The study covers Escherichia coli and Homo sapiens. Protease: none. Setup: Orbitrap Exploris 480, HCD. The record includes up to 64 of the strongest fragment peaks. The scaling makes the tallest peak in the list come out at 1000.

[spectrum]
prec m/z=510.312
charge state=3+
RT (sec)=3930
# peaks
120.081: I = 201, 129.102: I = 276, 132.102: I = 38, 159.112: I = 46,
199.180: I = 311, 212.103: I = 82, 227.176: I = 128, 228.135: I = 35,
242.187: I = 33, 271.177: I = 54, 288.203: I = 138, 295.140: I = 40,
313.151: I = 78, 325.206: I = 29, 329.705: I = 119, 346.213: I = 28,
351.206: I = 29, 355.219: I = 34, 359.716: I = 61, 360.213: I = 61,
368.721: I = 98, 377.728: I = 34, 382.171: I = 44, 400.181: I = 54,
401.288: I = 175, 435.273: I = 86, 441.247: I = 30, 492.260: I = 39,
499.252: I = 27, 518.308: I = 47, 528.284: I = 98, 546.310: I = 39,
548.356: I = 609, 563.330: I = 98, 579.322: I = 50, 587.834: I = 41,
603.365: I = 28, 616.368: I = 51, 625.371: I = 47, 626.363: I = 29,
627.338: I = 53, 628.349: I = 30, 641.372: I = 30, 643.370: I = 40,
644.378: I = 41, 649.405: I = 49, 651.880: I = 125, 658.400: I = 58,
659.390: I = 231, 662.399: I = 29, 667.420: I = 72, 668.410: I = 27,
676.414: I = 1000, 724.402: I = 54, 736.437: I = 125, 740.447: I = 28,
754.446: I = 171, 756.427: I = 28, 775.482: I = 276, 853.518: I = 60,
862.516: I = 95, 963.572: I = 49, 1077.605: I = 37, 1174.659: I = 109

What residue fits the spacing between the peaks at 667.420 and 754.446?
The interval measures 87.026 and matches serine (S), residue mass 87.032.

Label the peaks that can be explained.
132.10  y1 +L
288.20  y2 +R
401.29  y3 +L
548.36  y4 +F
676.41  y5 +Q
775.48  y6 +V
862.52  y7 +S
963.57  y8 +T
1077.61  y9 +N
1174.66  y10 +P
587.83  y10++
651.88  y11++ +K
227.18  b2 +LL
667.42  b6
754.45  b7 +S
377.73  b7++
853.52  b8 +V
271.18  y2-NH3
659.39  y5-NH3
579.32  y10-NH3++
643.37  y11-NH3++
649.41  b6-H2O
325.21  b6-H2O++
736.44  b7-H2O
368.72  b7-H2O++
199.18  a2
212.10  int. PN
228.14  int. VQ
242.19  int. LK
295.14  int. PNT-H2O
313.15  int. PNT
400.18  int. PNTS
441.25  int. KPNT
499.25  int. PNTSV
120.08  imm(F)

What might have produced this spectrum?
LLKPNTSVQFLRL
Reliability: 99%

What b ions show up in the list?
b2, b6, b7 and b8.

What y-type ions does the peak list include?
y1, y2, y3, y4, y5, y6, y7, y8, y9, y10 and y11.